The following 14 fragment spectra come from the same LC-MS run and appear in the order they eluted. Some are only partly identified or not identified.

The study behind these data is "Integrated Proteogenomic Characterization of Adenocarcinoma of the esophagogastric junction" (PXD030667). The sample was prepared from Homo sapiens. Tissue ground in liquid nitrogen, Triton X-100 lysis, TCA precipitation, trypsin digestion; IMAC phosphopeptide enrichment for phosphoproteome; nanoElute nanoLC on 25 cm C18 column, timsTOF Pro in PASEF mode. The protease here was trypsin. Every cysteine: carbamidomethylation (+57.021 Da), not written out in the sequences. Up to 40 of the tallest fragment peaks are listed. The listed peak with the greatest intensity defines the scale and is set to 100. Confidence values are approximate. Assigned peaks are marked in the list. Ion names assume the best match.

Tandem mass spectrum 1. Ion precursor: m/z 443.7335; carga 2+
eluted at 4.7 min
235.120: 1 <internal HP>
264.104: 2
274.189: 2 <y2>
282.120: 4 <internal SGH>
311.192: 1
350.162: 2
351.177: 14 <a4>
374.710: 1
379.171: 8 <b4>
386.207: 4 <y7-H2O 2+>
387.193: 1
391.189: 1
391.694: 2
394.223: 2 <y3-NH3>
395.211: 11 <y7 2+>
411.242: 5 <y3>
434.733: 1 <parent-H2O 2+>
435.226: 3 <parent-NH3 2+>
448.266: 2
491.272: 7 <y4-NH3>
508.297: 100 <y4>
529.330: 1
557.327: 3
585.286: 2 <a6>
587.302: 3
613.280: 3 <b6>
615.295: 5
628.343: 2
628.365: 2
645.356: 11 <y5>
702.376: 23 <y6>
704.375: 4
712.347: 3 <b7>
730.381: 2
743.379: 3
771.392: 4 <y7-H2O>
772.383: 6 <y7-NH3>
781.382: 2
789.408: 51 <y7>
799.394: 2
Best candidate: PSGHPHVR, 0.99
Bond coverage: 7 of 7 | Protein match: Palladin (PALLD, Q8WX93) | Species: Homo sapiens

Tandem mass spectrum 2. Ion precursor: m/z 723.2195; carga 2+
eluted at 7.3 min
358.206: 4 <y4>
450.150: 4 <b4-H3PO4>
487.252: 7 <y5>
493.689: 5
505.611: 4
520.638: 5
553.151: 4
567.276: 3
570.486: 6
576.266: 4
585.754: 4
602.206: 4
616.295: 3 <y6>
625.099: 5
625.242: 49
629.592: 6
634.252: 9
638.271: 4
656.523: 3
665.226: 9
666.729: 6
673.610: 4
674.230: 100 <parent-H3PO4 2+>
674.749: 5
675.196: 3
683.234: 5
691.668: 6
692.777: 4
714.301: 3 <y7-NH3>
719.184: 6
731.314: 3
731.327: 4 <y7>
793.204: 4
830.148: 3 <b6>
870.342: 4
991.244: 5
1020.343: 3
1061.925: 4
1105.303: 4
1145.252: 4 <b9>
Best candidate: RGS(ph)S(ph)S(ph)DEEGGPK, 0.70

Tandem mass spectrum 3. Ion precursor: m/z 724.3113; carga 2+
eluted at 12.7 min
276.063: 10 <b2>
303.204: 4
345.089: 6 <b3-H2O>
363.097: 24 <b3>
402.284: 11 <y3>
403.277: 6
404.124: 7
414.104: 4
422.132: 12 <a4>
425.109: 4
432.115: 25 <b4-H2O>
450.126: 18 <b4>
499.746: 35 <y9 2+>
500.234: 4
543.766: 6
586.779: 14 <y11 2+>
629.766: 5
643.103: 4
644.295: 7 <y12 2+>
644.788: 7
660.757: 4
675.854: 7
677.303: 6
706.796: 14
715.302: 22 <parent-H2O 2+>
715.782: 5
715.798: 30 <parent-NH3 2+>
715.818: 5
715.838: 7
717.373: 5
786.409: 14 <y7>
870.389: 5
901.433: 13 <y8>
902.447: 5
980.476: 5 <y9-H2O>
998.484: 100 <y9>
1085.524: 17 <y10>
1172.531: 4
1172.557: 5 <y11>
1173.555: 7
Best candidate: CDSSPDS(-h2o)AEDVRK, 0.65; else CDSSPDSAED(-h2o)VRK, 0.15; else CDSSPDSAE(-h2o)DVRK, 0.10
The fragments leave the site open.

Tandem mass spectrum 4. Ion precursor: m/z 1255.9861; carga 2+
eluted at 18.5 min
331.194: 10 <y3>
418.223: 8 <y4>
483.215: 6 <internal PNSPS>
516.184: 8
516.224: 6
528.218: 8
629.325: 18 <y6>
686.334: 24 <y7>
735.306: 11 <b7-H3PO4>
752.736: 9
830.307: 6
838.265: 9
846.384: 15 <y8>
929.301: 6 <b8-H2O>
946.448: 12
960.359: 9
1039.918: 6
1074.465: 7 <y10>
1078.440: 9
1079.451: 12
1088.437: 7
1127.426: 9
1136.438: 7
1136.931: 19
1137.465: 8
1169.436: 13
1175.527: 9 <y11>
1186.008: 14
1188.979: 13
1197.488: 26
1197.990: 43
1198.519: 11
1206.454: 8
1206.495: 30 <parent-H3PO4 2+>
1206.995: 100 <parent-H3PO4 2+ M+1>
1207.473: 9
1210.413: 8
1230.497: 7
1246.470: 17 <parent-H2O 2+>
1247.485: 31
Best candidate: HT(ph)PNTSDNEGSDTEVCGPNSPSK with an M+1 precursor, 0.35; else HTPNTS(ph)DNEGSDTEVCGPNSPSK with an M+1 precursor, 0.30; else HTPNT(ph)SDNEGSDTEVCGPNSPSK with an M+1 precursor, 0.10; else HTPNTSDNEGS(ph)DTEVCGPNSPSK with an M+1 precursor, 0.10
The fragments leave the site open.
Protein match: PDZ domain-containing protein 8 (PDZD8, Q8NEN9) | Species: Homo sapiens

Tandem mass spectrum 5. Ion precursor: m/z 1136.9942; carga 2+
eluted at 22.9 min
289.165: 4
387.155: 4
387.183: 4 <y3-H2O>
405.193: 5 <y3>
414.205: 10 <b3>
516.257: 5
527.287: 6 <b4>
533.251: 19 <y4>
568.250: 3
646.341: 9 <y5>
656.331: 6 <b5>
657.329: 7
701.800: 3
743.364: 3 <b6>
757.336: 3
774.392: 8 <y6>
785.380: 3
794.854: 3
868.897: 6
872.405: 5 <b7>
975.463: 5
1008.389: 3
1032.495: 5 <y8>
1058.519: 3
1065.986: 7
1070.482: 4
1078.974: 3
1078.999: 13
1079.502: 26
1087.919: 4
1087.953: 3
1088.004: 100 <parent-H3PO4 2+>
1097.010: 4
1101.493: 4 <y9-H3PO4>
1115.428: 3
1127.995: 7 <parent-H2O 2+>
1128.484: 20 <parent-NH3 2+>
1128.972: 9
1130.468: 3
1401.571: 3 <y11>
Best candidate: RQEIESETTS(ph)EEQIQEEK, 0.70; else RQEIESET(ph)TSEEQIQEEK, 0.15; else RQEIESETT(ph)SEEQIQEEK, 0.15
The fragments leave the site open.
Protein match: Versican core protein (VCAN, P13611) | Species: Homo sapiens

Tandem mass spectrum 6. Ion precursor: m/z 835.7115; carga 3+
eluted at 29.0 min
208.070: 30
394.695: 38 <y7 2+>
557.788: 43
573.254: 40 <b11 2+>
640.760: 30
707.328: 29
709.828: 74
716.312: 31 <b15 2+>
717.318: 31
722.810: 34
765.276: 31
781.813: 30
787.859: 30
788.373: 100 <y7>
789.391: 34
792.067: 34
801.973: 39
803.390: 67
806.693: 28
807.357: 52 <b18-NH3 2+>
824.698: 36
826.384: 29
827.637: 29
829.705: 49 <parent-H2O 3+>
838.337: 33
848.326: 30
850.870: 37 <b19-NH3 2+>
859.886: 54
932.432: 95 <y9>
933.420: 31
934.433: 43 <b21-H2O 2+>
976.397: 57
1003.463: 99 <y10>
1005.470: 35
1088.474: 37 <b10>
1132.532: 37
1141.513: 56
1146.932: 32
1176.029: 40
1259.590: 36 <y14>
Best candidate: SHSS(ph)PASLQLGTGAGAAGSPAQQHAH, 0.40; else S(ph)HSSPASLQLGTGAGAAGSPAQQHAH, 0.25; else SHSSPAS(ph)LQLGTGAGAAGSPAQQHAH, 0.10; else SHS(ph)SPASLQLGTGAGAAGSPAQQHAH, 0.10
The fragments leave the site open.
Protein match: WW domain-containing transcription regulator protein 1 (WWTR1, Q9GZV5) | Species: Homo sapiens

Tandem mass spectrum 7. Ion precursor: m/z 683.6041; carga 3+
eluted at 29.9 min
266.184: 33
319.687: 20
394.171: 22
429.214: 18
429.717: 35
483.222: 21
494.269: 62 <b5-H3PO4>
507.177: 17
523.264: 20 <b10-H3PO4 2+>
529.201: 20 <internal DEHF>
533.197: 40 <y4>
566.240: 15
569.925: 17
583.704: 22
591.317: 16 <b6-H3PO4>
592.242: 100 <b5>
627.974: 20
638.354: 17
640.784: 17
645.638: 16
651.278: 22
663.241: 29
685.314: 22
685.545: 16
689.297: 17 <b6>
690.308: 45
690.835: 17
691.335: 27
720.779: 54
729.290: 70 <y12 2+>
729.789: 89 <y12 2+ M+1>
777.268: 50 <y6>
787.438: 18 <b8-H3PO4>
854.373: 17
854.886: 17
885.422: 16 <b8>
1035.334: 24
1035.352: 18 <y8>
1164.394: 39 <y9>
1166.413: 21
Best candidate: AKS(ph)PQPPVEEEDEHFDD, 0.90
Bond coverage: 6 of 16 | Protein match: Heterogeneous nuclear ribonucleoprotein U (HNRNPU, Q00839) | Species: Homo sapiens

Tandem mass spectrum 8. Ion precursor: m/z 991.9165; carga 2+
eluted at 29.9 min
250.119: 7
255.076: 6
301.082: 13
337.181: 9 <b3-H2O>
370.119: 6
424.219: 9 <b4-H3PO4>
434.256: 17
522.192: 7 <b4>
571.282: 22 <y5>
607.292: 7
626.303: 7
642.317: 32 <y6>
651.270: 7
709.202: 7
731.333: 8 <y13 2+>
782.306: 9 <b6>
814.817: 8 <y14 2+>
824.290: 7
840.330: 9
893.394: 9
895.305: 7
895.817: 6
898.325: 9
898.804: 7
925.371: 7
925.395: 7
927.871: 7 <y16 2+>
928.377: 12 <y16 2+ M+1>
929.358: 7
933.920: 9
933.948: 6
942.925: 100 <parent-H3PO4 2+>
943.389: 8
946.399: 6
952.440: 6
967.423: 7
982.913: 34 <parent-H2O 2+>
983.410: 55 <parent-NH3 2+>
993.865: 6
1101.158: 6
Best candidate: KPES(ph)PYGNLCDAPDSPR, 0.65

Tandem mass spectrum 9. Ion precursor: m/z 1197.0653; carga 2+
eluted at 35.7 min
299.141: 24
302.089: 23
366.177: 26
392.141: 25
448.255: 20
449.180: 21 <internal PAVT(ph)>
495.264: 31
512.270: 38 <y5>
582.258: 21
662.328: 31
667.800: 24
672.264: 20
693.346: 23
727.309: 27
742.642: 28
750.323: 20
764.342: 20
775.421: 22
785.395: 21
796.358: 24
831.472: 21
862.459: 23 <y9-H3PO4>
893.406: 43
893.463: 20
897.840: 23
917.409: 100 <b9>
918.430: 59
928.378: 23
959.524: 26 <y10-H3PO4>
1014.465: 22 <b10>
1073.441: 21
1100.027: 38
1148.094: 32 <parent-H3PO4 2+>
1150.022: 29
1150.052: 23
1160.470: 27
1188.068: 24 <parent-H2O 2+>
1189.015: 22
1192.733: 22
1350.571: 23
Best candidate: GGPQPQHSQPPPQPPAVT(ph)PEPVA, 0.60

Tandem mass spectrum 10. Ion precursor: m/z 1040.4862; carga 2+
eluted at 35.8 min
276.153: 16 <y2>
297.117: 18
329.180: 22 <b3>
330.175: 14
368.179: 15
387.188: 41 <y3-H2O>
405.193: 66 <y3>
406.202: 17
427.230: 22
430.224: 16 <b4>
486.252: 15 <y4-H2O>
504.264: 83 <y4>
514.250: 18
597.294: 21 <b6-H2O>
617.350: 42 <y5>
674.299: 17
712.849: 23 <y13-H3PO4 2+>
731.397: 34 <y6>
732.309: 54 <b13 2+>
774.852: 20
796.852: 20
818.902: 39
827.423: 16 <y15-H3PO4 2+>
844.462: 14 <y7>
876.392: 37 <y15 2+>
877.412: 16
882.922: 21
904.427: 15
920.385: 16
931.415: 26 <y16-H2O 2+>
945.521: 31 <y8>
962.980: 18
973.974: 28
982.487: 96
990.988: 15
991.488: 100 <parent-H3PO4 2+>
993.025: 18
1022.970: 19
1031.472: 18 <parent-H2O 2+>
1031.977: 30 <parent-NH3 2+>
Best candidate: SLQTQGSS(ph)HETLNIVEEK, 0.55; else SLQTQGS(ph)SHETLNIVEEK, 0.40
The fragments leave the site open.
Protein match: Band 4.1-like protein 2 (EPB41L2, O43491) | Species: Homo sapiens

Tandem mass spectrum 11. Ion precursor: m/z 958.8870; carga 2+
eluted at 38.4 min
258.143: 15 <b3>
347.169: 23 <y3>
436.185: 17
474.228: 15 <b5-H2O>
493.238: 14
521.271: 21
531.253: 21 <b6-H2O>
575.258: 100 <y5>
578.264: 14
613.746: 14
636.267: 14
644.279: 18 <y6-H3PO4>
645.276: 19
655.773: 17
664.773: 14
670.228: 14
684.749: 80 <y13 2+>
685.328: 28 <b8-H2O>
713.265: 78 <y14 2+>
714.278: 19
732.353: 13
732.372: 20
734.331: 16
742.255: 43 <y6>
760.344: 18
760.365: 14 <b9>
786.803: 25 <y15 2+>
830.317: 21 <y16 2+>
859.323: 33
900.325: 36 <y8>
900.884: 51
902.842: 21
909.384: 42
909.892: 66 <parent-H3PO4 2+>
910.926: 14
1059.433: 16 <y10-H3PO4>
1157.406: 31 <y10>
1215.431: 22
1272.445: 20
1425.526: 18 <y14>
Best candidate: LSGSFGPGGPCGTS(ph)PMDGR, 0.98
Bond coverage: 9 of 18 | Protein match: Rho guanine nucleotide exchange factor 17 (ARHGEF17, Q96PE2) | Species: Homo sapiens

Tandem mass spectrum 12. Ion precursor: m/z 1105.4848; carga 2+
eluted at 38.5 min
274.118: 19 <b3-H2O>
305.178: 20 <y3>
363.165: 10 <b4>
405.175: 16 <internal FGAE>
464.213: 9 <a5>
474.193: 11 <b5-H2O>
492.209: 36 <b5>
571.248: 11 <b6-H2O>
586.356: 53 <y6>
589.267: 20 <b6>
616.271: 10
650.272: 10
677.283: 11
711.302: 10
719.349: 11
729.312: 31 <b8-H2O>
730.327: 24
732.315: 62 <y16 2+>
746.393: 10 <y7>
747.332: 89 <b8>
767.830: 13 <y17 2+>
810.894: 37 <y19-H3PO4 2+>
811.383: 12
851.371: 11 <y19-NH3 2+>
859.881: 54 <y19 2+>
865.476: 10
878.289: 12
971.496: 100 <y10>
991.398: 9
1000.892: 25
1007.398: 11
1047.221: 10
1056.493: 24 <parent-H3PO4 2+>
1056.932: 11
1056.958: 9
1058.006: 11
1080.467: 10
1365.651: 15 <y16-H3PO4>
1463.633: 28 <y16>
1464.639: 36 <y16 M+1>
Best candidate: SFGAEPSAPGGGGS(ph)PGACPALGTK, 0.90
Bond coverage: 9 of 23 | Protein match: Reticulon-3 (RTN3, O95197) | Species: Homo sapiens

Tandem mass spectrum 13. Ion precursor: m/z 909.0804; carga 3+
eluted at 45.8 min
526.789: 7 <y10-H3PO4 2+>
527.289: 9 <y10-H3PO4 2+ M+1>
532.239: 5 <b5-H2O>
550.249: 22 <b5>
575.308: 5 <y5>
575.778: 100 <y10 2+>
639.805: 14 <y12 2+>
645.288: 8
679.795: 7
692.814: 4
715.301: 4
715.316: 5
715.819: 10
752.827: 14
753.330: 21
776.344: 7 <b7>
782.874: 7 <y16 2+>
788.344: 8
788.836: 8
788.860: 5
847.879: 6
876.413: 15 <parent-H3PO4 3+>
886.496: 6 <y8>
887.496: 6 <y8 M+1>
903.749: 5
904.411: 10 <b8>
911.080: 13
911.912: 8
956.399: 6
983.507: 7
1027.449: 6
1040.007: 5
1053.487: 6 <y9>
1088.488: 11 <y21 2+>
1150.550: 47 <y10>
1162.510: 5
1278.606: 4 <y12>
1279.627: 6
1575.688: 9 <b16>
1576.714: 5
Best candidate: LGYSEPEQQEGASAGAPS(ph)PTLELASR, 0.90
Bond coverage: 9 of 25 | Protein match: BTB/POZ domain-containing protein KCTD12 (KCTD12, Q96CX2) | Species: Homo sapiens

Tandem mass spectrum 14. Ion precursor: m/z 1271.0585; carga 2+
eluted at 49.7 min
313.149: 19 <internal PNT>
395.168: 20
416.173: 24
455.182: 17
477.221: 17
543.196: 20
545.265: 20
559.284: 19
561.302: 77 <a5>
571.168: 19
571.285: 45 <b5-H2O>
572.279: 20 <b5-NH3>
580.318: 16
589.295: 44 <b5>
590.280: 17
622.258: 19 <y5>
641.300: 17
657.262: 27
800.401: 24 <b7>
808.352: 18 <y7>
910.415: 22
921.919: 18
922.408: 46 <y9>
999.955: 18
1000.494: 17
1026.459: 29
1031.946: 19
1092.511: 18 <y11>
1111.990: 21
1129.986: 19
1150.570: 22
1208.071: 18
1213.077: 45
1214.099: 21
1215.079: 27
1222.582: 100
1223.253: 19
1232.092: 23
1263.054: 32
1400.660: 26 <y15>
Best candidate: LPNTYPNSSS(ph)PGPGGLGGSVHYATM, 0.60; else LPNTYPNSS(ph)SPGPGGLGGSVHYATM, 0.20; else LPNTYPNS(ph)SSPGPGGLGGSVHYATM, 0.10
The fragments leave the site open.
Protein match: Dedicator of cytokinesis protein 7 (DOCK7, Q96N67) | Species: Homo sapiens